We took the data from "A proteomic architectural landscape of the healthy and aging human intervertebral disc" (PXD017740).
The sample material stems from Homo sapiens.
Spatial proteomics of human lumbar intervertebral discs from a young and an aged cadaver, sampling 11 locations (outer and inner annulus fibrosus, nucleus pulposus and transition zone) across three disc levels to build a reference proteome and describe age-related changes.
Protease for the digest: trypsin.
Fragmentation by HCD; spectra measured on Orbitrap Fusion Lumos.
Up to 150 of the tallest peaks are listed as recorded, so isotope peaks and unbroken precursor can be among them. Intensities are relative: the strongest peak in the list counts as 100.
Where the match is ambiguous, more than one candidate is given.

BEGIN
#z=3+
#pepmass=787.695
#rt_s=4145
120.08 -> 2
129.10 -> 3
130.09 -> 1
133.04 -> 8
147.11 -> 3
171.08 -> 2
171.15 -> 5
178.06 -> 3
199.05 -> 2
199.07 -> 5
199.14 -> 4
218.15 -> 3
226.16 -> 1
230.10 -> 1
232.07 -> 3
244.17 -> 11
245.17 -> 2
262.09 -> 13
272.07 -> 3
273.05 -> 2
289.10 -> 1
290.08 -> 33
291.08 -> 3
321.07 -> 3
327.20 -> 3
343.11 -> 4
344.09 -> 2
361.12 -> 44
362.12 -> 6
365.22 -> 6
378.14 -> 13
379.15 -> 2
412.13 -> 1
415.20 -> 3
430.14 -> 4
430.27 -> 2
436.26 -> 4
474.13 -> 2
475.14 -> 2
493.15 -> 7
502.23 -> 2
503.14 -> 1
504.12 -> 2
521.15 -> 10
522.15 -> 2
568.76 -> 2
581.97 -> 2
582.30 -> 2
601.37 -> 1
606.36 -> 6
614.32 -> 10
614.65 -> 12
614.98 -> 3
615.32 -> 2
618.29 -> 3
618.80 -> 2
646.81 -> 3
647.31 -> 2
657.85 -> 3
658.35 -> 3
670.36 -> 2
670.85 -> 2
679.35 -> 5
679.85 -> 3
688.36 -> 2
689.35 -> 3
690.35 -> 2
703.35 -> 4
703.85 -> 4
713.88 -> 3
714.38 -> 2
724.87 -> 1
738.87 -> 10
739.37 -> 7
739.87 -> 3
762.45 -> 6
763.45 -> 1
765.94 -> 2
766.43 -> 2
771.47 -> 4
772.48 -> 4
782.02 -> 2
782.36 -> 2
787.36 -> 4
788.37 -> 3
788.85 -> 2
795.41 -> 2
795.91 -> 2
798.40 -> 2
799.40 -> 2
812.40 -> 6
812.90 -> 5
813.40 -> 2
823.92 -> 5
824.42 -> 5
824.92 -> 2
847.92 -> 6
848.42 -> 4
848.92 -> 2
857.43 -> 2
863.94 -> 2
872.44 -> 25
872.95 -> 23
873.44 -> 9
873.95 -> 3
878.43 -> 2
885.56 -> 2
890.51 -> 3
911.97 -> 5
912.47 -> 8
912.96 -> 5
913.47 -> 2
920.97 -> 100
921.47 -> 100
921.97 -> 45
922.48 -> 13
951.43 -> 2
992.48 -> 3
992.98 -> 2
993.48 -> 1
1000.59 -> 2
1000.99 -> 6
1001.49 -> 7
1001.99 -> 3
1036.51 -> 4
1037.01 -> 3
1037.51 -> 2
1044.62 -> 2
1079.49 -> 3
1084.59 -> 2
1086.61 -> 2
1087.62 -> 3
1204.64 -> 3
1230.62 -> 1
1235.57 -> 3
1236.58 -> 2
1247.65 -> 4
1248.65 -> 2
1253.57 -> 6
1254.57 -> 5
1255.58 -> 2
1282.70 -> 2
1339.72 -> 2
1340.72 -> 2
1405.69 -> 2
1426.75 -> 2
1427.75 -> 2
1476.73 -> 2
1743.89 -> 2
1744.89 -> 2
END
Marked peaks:
120.08,F immonium
129.10,y1-H2O
130.09,y1-NH3
133.04,a1
147.11,y1
218.15,y2
232.07,internal AC(+57.02)
262.09,a2
272.07,b2-H2O
290.08,b2
291.08,b2 isotope
327.20,internal GVGL
343.11,b3-H2O
361.12,b3
362.12,b3 isotope
365.22,y3
415.20,internal PPGY
436.26,y4
493.15,a4
502.23,internal PPGYS
503.14,b4-H2O
521.15,b4
522.15,b4 isotope
606.36,y6
670.36,y13++
713.88,y14++
714.38,y14++ isotope
762.45,y8
763.45,y8 isotope
795.41,y15++
795.91,y15++ isotope
823.92,y16++
824.42,y16++ isotope
824.92,y16++ 2nd isotope
863.94,y17-NH3++
872.44,y17++
872.95,y17++ isotope
873.44,y17++ 2nd isotope
873.95,y17++ 3rd isotope
890.51,y9
911.97,y18-H2O++
912.47,y18-H2O++ isotope
912.96,y18-H2O++ 2nd isotope
913.47,y18-H2O++ 3rd isotope
920.97,y18++
921.47,y18++ isotope
921.97,y18++ 2nd isotope
922.48,y18++ 3rd isotope
992.48,y19-NH3++
992.98,y19-NH3++ isotope
993.48,y19-NH3++ 2nd isotope
1000.99,y19++
1001.49,y19++ isotope
1001.99,y19++ 2nd isotope
1036.51,y20++
1037.01,y20++ isotope
1037.51,y20++ 2nd isotope
1084.59,y10
1282.70,y12
1339.72,y13
1340.72,y13 isotope
1426.75,y14
1427.75,y14 isotope
1743.89,y17
1744.89,y17 isotope
Suggested sequence: C(+57.02)EAC(+57.02)PPGYSGPTH(+57.02)QGVGLAFAK
ID confidence: 90%
Mods: carbamidomethylation on C1, carbamidomethylation on C4 and carbamidomethylation on H13 | Chemical formula: C102H153N29O32S2 | Explained intensity: 69% | Bond coverage: 17 of 21 | Organism: Homo sapiens | Residues whose order the peaks leave open: C1-E2, P11-T12, G15-V16, G17-L18